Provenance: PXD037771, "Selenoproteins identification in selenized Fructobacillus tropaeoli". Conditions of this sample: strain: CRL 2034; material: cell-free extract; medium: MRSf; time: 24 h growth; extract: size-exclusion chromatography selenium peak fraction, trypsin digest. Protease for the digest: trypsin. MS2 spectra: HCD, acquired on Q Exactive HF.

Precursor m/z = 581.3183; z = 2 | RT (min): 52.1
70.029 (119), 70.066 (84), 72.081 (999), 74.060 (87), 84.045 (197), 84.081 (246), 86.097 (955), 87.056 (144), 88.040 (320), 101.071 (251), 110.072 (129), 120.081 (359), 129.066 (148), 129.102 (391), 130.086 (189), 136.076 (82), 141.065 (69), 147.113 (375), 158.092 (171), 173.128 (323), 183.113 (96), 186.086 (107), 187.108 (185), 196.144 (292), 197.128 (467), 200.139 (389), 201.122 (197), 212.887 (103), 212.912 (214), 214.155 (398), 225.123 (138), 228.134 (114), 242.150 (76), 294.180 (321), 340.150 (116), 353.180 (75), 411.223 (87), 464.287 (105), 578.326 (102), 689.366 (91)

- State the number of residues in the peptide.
  It has 10 residues.

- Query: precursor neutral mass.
  1160.622 Da, which is the difference m/z − 1.00728 multiplied by 2.

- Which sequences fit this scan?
  - QIDVQNGIFK [99%]

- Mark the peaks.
  y1 +K (147.113) | y2 +F (294.180) | y4 +GI (464.287) | y5 +N (578.326) | b2 +QI (242.150) | y1-H2O (129.102) | y1-NH3 (130.086) | y6-NH3 (689.366) | b2-NH3 (225.123) | b3-NH3 (340.150) | a1 (101.071) | a2 (214.155) | internal VQ-CO (200.139) | internal VQ (228.134) | immonium V (72.081) | immonium Q-NH3 (84.045) | immonium K-NH3 (84.081) | immonium L/I (86.097) | immonium N (87.056) | immonium D (88.040) | immonium F (120.081)

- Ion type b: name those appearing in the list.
  b2.

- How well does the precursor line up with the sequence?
  Calculated m/z 581.3168 implies an error of +2.6 ppm.

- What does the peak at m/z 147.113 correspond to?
  The peak at m/z 147.113 is assigned to y1, which represents the last residue (K), charge 1+.

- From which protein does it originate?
  DUF2140 family (YpmS) (R53137_KAKDMLNK_00653, A0ABN9YSS8), residues 172 to 181; number of other genes with the same peptide: 1.